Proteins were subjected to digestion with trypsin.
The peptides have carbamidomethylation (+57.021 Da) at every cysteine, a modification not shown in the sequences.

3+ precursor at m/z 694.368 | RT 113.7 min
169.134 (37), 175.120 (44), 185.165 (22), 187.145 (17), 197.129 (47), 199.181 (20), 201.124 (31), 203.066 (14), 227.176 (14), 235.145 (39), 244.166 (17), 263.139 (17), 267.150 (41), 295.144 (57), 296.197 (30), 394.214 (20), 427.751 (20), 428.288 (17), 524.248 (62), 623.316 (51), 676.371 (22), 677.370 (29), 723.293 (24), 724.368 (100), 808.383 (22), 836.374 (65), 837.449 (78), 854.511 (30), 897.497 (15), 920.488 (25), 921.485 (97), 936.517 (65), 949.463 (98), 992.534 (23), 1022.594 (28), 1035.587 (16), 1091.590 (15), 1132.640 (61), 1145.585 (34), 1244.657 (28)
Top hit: TADQGDLIIPVVITVYADR + a sodium ion in place of a proton (+21.982 Da) (site open) [strong, 90%]
Peak labels: 169.134 [internal PV-CO], 175.120 [y1], 197.129 [internal PV], 199.181 [internal LI-CO], 201.124 [internal TV], 227.176 [internal LI], 235.145 [internal VY-CO], 263.139 [internal VY], 296.197 [internal PVV], 524.248 [y4], 623.316 [y5], 723.293 [b7], 724.368 [y6], 808.383 [a8], 836.374 [b8], 837.449 [y7], 897.497 [y16 2+], 936.517 [y8], 949.463 [b9], 1035.587 [y9], 1132.640 [y10], 1145.585 [b11], 1244.657 [b12]